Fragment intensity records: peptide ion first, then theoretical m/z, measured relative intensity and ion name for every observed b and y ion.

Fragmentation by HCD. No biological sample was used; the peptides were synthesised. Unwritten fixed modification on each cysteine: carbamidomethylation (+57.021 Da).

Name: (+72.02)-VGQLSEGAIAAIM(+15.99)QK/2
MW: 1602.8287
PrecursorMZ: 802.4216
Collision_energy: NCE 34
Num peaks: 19
147.113 18 y1
172.097 61 b1
229.118 29 b2
275.171 10 y2
357.177 100 b3
422.207 47 y3
470.261 51 b4
535.291 20 y4
557.293 9 b5
606.328 40 y5
677.365 42 y6
743.357 18 b7
790.449 31 y7
814.394 10 b8
861.486 9 y8
918.508 51 y9
1047.550 20 y10
1134.582 39 y11
1247.666 17 y12

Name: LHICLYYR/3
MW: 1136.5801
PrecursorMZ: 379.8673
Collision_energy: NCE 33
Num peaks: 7
175.119 53 y1
251.150 100 b2
338.182 74 y2
364.234 55 b3
501.246 54 y3
524.265 25 b4
614.330 7 y4

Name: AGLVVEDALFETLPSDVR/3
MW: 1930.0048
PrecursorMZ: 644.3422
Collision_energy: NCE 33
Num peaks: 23
129.066 1 b2
175.119 8 y1
242.150 22 b3
274.187 55 y2
287.153 17 y5++
341.218 14 b4
343.695 1 y6++
389.214 2 y3
440.287 3 b5
476.246 7 y4
569.329 2 b6
573.299 100 y5
684.356 3 b7
686.383 10 y6
755.393 11 b8
787.431 16 y7
868.477 9 b9
916.473 14 y8
1015.546 2 b10
1063.542 10 y9
1144.589 1 b11
1176.626 2 y10
1247.663 1 y11